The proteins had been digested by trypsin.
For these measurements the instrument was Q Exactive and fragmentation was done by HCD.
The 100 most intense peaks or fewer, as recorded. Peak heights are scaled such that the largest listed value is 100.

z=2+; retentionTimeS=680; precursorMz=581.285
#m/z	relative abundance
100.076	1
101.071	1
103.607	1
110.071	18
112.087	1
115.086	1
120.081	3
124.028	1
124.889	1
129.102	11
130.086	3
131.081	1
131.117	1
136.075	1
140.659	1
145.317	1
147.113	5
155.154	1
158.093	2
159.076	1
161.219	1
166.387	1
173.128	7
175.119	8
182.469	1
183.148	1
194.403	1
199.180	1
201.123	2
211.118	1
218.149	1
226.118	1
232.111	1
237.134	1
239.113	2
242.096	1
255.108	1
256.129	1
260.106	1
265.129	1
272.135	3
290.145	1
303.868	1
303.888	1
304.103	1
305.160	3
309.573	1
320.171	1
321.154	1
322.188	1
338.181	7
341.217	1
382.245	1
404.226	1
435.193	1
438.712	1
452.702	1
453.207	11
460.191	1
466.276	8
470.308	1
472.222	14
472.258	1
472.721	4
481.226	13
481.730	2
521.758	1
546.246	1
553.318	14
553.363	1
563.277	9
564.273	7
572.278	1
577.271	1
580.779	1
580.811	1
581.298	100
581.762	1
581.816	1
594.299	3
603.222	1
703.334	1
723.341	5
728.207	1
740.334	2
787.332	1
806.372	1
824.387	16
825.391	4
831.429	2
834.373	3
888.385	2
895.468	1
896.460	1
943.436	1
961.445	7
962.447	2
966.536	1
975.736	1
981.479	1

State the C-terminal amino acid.
Arginine (R).

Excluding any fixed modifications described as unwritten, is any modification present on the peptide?
Yes, the peptide bears oxidation to kynurenine on W6.

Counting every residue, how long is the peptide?
A total of 9 residues.

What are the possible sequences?
* TVHTEW[+3.9949]TQR	90%

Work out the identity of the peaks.
175.119 [y1] | 404.226 [y3] | 594.299 [y4] | 723.341 [y5] | 824.387 [y6] | 961.445 [y7] | 481.226 [y7²⁺] | 201.123 [b2] | 338.181 [b3] | 158.093 [y1-NH3] | 577.271 [y4-NH3] | 806.372 [y6-H2O] | 943.436 [y7-H2O] | 472.222 [y7-H2O²⁺] | 521.758 [y8-H2O²⁺] | 320.171 [b3-H2O] | 740.334 [b6-H2O] | 173.128 [a2] | 572.278 [precursor-H2O²⁺] | 211.118 [internal HT-CO] | 237.134 [internal VH] | 239.113 [internal HT] | 101.071 [Imm-Q] | 110.071 [Imm-H] | 112.087 [Imm-R-NH3] | 472.721 [y7-H2O²⁺ isotope] | 481.730 [y7²⁺ isotope] | 825.391 [y6 isotope] | 962.447 [y7 isotope]

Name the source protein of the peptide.
Acylamino-acid-releasing enzyme (APEH, P13798), residues 45 to 53.

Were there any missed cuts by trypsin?
There are none.

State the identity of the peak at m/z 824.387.
Peak at m/z 824.387, assigned y6: the last 6 residues (TEWTQR), charge 1+.

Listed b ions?
b2 and b3.